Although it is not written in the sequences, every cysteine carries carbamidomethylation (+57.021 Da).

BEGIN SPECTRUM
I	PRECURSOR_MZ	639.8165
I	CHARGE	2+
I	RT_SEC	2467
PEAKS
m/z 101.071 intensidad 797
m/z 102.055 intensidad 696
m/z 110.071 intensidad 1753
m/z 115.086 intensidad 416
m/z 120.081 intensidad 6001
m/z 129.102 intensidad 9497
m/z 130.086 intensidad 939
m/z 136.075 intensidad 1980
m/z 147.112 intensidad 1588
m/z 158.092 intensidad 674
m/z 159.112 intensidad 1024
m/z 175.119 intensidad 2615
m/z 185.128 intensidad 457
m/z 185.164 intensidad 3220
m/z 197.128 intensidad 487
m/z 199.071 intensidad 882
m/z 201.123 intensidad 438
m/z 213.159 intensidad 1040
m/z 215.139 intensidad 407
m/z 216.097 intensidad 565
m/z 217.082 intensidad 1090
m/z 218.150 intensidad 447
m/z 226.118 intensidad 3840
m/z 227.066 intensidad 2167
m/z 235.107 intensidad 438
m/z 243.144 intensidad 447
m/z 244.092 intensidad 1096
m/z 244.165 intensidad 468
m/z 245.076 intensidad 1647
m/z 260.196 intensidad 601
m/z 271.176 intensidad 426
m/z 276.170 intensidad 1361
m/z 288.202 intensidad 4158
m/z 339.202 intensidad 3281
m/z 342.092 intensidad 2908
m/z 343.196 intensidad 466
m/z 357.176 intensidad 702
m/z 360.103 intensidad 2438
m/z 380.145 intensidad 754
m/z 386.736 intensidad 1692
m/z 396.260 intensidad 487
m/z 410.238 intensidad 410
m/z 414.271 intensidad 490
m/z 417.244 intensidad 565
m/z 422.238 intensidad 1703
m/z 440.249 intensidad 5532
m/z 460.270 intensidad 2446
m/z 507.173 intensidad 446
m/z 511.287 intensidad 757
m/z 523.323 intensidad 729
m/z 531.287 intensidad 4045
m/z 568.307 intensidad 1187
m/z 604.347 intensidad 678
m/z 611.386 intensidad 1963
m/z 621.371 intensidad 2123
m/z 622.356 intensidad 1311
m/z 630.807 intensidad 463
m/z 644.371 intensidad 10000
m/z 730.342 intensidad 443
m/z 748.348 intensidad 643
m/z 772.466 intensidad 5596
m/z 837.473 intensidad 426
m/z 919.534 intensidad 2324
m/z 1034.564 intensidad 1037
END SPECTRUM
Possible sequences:
#1 [Formyl]-DTDFKLNELR: 90%
Calculated mass: 1277.6252 Da
Intensity explained: 53%
From protein: Serotransferrin (TF, Q29443)
Position in protein: 122-131
Precursor neutral mass: 1277.618 Da
Peak labels:
644.371	y5
120.081	immonium F
772.466	y6
288.202	y2
531.287	y4
342.092	b3-H2O
175.119	y1
460.270	y7++
360.103	b3
919.534	y7
227.066	b2-H2O
386.736	y6++
245.076	b2
276.170	internal-FK
568.307	y9++
244.092	internal-NE
217.082	a2
1034.564	y8
357.176	internal-LNE
102.055	immonium E
158.092	y1-NH3
748.348	b6
417.244	y3
216.097	internal-NE-CO
630.807	precursor-H2O++
507.173	b4
730.342	b6-H2O
271.176	y2-NH3

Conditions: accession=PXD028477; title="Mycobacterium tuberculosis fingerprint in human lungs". The study covers Homo sapiens and Mycobacterium tuberculosis H37Rv. The sample: material: exhaled breath condensate; extract: total protein, trypsin digest. Digested with trypsin. MS used: Q Exactive HF-X.